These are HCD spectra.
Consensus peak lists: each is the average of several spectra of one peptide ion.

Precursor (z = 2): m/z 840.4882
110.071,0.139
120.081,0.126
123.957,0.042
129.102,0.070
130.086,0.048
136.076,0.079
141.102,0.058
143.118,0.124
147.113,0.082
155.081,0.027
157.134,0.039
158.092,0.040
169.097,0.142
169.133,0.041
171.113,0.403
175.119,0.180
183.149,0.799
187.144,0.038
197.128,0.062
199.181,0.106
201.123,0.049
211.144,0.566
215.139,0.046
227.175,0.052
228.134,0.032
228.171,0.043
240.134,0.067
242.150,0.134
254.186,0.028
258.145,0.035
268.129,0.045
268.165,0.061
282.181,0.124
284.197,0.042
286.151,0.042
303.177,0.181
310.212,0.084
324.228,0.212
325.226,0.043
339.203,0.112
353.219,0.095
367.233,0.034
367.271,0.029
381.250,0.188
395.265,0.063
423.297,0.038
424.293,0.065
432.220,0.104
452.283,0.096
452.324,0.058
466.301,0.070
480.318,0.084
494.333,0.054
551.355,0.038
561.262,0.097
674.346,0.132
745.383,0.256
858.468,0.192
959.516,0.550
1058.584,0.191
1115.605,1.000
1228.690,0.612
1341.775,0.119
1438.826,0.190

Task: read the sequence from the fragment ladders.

At charge 2+, a precursor m/z of 840.4882 gives a neutral mass of 1678.962 Da.

Starting from water plus a proton (19.018), the y series reads from the C-terminus:
y1 175.119: +156.101 = R
y2 303.177: +128.058 = Q
y3 432.220: +129.043 = E
y4 561.262: +129.042 = E
y5 674.346: +113.084 = L/I
y6 745.383: +71.037 = A
y7 858.468: +113.085 = L/I
y8 959.516: +101.048 = T
y9 1058.584: +99.068 = V
y10 1115.605: +57.021 = G
y11 1228.690: +113.085 = L/I
y12 1341.775: +113.085 = L/I
y13 1438.826: +97.051 = P
Step from the final y ion to the whole peptide (MH+): 241.14 = a gap that could be L/I + Q

b ladder, read from the N-terminal end, beginning with a proton (1.007):
b2 171.113: +170.106 = a gap that could be A + V, or G + L/I
b3 242.150: +71.037 = A
b4 339.203: +97.053 = P
b5 452.283: +113.080 = L/I

Combined: [170.106]APLLGVTLALEEQR. These steps give only the mass of each gap. Any L could be I.

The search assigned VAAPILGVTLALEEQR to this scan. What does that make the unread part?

170.106 = VA (calculated 170.106)
Calculated mass 1678.962 Da; observed 1678.962 Da.

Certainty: 99%
Labelled peaks: 175.119 y_1 +R, 303.177 y_2 +Q, 432.220 y_3 +E, 561.262 y_4 +E, 674.346 y_5 +L, 745.383 y_6 +A, 858.468 y_7 +L, 959.516 y_8 +T, 1058.584 y_9 +V, 1115.605 y_10 +G, 1228.690 y_11 +L, 1341.775 y_12 +I, 1438.826 y_13 +P, 171.113 b_2 +VA, 242.150 b_3 +A, 339.203 b_4 +P, 452.283 b_5 +I, 158.092 y_1-NH3, 286.151 y_2-NH3, 143.118 a_2, 424.293 a_5, 141.102 int AP-CO, 169.097 int AP, 183.149 int PI-CO, 187.144 int TL-CO, 197.128 int TL-H2O, 199.181 int IL-CO, 201.123 int VT, 211.144 int PI, 215.139 int TL, 227.175 int IL, 240.134 int AAP, 258.145 int GVT, 282.181 int API, 284.197 int ILG, 324.228 int PIL, 353.219 int AAPI, 381.250 int PILG, 395.265 int APIL, 480.318 int PILGV, 325.226 int PIL isotope